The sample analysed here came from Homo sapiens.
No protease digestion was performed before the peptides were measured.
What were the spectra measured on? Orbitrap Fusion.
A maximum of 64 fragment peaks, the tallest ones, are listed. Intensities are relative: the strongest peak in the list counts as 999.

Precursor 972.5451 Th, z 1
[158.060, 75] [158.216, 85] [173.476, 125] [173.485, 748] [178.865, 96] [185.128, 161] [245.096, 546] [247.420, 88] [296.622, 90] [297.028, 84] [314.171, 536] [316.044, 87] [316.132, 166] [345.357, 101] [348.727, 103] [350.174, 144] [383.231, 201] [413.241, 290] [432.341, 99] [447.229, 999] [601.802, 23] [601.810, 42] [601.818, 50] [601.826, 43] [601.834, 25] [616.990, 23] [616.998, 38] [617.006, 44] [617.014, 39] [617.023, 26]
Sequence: ALEVIPM[Oxidation]AL
Conf.: 99%
Other possibilities: none close
Molecular formula: C44H77N9O13S; Monoisotopic mass: 971.5362 Da; Intensity explained: 59%; Order taken from the database: A1-L2, M7-L9
What each peak is:
b2 185.128
PM[Oxidation] internal 245.096
b3 314.171
PM[Oxidation]A internal 316.132
y3 350.174
y4-CH4SO 383.231
b4 413.241
y4 447.229